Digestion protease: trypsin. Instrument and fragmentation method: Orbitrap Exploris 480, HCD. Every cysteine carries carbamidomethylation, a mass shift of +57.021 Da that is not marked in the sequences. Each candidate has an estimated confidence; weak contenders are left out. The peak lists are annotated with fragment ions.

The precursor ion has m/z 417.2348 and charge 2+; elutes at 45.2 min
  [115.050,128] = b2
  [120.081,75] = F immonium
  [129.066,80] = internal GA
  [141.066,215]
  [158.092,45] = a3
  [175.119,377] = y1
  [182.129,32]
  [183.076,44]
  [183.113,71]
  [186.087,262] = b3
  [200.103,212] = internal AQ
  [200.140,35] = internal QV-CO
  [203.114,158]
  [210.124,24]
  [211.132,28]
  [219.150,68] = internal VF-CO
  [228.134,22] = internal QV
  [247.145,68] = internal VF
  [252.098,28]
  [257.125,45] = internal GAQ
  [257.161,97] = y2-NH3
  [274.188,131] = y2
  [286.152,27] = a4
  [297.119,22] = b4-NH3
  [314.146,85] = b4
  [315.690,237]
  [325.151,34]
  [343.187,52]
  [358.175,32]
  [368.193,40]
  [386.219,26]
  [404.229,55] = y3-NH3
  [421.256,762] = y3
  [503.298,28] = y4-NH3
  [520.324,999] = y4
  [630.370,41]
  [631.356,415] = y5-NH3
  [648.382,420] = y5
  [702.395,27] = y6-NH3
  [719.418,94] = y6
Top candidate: GGAQVFVR
ID confidence: firm, 99%
PTMs: none; Elemental formula: C37H60N12O10; Precursor mass error: -0.6 ppm; Intensity explained: 81%; Backbone bonds with an ion: 6 of 7; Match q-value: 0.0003; Order taken from the database: none